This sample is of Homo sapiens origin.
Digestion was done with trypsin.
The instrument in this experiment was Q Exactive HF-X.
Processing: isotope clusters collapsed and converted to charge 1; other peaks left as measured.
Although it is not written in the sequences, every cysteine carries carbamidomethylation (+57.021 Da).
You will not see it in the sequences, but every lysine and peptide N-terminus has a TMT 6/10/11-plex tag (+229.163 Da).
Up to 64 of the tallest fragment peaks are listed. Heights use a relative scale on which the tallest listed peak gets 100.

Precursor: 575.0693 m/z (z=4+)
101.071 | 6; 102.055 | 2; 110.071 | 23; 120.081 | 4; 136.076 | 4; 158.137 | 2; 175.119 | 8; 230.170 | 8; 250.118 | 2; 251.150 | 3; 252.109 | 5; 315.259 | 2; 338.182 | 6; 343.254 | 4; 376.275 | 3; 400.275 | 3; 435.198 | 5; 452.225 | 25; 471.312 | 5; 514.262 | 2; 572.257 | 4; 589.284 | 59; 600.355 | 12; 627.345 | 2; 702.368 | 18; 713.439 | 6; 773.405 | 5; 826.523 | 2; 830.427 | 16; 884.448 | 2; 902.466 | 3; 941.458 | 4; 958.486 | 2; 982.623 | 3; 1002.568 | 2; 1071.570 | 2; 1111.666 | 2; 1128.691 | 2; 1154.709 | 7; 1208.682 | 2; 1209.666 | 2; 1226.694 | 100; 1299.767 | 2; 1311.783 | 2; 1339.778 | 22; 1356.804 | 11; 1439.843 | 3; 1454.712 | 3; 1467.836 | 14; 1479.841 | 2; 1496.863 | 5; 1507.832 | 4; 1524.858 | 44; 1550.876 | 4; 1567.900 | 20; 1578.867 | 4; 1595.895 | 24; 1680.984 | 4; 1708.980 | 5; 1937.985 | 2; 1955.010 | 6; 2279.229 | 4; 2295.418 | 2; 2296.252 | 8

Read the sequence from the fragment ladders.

Converting the precursor at m/z 575.0693 (4+) to neutral mass gives 2296.248 Da.

Starting from water plus a proton (19.018), the y series reads from the C-terminus:
y1 175.119: +156.101 = R
y2 338.182: +163.063 = Y
y3 452.225: +114.043 = N
y4 589.284: +137.059 = H
y5 702.368: +113.084 = L/I
y6 773.405: +71.037 = A
y7 830.427: +57.022 = G
y8 958.486: +128.059 = Q
y9 1071.570: +113.084 = L/I
y? 1955.010: +883.440 = an open gap
The gap from the last y ion to the whole peptide (MH+) is 342.25, which corresponds to L/I with the terminal +229.16

b series from the N-terminal end, starting value H+ (1.007):
b1 343.254: +342.247 = L/I with the terminal +229.16
b2 400.275: +57.021 = G
b3 471.312: +71.037 = A
b4 600.355: +129.043 = E
b5 713.439: +113.084 = L/I
b6 826.523: +113.084 = L/I
b7 982.623: +156.100 = R
b8 1111.666: +129.043 = E
b9 1226.694: +115.028 = D
b10 1339.778: +113.084 = L/I
b11 1467.836: +128.058 = Q
b12 1524.858: +57.022 = G
b13 1595.895: +71.037 = A
b14 1708.980: +113.085 = L/I

LGAELIREDIQGALHNYR, calculated mass 2296.249 Da, is the peptide that was matched. The mass differences alone cannot distinguish L from I.

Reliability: 99%
Peak assignments:
y1 175.119
y2 338.182
y3 452.225
y4 589.284
y5 702.368
y6 773.405
y7 830.427
y8 958.486
y9 1071.570
y17 1955.010
b1 343.254
b2 400.275
b3 471.312
b4 600.355
b5 713.439
b6 826.523
b7 982.623
b8 1111.666
b9 1226.694
b10 1339.778
b11 1467.836
b12 1524.858
b13 1595.895
b14 1708.980
y3-NH3 435.198
y4-NH3 572.257
y8-NH3 941.458
y12-NH3 1454.712
y17-NH3 1937.985
b9-H2O 1208.682
b9-NH3 1209.666
b12-NH3 1507.832
b13-NH3 1578.867
a1 315.259
a10 1311.783
a11 1439.843
a12 1496.863
a13 1567.900
a14 1680.984
int LH 251.150
int HN 252.109
int IRED 514.262
imm Q 101.071
imm E 102.055
imm H 110.071
imm Y 136.076
whole tag 230.170